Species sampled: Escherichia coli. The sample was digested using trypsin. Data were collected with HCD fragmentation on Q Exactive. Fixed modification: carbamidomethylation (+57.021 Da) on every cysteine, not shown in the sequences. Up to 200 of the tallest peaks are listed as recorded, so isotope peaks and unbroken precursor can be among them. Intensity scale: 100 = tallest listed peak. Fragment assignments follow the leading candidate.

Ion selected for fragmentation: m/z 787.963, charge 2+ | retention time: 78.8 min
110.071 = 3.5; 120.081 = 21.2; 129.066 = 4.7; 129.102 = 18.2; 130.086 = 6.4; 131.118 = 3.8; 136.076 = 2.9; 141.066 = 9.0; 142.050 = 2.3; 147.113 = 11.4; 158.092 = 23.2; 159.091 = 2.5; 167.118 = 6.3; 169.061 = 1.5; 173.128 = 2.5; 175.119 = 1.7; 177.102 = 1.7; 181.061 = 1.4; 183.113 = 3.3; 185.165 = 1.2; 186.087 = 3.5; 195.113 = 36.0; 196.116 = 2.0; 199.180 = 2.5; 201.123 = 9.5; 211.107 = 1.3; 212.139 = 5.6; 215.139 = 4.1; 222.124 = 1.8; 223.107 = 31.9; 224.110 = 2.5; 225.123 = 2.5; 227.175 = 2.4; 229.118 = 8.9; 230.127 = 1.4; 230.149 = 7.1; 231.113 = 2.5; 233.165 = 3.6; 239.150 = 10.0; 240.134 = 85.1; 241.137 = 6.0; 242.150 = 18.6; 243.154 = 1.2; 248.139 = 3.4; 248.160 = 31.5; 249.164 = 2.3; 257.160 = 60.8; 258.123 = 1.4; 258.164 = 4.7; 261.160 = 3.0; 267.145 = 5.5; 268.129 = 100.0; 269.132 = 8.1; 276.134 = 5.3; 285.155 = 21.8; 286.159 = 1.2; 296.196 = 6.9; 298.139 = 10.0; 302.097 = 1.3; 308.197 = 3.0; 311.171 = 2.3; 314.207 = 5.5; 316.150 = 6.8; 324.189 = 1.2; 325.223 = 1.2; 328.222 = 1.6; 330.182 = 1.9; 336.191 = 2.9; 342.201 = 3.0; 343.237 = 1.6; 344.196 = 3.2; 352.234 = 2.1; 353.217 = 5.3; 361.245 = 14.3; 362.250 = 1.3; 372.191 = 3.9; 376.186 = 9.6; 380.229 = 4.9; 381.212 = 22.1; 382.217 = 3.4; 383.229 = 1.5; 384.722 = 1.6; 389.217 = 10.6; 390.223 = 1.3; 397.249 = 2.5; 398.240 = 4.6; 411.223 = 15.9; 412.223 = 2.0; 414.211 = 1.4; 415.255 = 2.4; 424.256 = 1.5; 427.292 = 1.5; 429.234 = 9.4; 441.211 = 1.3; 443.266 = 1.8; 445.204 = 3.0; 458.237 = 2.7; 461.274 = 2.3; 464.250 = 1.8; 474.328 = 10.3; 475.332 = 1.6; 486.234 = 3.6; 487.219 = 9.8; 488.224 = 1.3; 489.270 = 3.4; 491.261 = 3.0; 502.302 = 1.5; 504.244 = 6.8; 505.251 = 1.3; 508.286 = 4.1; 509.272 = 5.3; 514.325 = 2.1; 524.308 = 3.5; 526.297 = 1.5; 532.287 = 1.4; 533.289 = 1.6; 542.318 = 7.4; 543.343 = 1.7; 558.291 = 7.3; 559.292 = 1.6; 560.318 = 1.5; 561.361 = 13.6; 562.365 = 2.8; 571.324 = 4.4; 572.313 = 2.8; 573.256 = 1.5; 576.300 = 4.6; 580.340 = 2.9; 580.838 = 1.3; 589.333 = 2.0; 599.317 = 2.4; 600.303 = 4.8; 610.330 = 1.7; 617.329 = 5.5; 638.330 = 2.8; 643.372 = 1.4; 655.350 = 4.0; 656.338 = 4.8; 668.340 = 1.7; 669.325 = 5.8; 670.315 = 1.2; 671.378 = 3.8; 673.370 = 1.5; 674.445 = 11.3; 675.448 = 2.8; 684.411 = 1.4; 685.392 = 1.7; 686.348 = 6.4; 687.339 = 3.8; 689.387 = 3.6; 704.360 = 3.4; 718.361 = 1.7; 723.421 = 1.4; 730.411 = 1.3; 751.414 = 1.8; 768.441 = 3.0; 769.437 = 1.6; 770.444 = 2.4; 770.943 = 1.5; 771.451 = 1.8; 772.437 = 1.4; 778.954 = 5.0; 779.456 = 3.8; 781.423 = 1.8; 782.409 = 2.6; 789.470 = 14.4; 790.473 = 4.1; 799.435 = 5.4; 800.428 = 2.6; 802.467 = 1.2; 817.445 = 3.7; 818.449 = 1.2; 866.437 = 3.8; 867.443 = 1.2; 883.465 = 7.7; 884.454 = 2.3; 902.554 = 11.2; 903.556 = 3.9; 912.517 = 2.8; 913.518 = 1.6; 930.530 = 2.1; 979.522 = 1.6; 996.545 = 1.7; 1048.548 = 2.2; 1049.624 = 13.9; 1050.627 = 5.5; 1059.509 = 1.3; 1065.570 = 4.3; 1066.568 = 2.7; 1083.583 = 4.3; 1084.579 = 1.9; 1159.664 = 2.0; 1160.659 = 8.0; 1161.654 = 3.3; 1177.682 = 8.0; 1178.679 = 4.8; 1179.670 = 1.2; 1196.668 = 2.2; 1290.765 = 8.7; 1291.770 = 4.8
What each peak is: none made
What it could be: no peptide assigned
Observed mass: 1573.911 Da